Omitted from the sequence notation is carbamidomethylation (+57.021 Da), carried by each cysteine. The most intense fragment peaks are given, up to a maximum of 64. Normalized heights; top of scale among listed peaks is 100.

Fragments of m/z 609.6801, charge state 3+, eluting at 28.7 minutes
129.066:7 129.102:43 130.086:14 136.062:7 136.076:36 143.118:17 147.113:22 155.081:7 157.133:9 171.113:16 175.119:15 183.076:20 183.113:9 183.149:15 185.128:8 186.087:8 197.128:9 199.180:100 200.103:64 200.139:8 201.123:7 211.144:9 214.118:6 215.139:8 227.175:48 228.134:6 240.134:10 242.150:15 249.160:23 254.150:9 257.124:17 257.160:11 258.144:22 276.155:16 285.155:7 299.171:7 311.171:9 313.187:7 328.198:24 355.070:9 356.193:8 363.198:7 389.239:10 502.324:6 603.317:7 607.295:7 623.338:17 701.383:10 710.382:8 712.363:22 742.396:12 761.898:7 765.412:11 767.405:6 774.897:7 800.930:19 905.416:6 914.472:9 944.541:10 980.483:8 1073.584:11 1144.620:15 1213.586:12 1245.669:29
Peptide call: ILAGAGVTAENAKEIIEK (prob. 0.99)
Mass error: +1.9 ppm
Explained intensity: 54%
From protein: PF03932 family protein CutC (cutC, B6EK72)
Peak annotations: 129.102 y(1)-H2O, 130.086 y(1)-NH3, 147.113 y(1), 186.087 internal-GAG, 199.180 a(2), 200.103 internal-AGA, 227.175 b(2), 228.134 internal-AGV, 242.150 internal-LAG, 257.124 internal-AGAG, 258.144 y(2)-H2O, 276.155 y(2), 285.155 internal-GAGV, 313.187 internal-LAGA, 389.239 y(3), 502.324 y(4), 623.338 y(11)++, 701.383 y(13)++, 765.412 y(15)++, 800.930 y(16)++, 944.541 y(8), 1073.584 y(9), 1144.620 y(10), 1245.669 y(11)

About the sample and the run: Source organism: Aliivibrio salmonicida LFI1238. Sample details: strain: LFI1238; medium: minimal medium with 1% beta-chitin as sole carbon source; time: mid-exponential phase. Proteolysis was carried out with trypsin. Peptides were fragmented with HCD and the spectra were recorded on Q Exactive.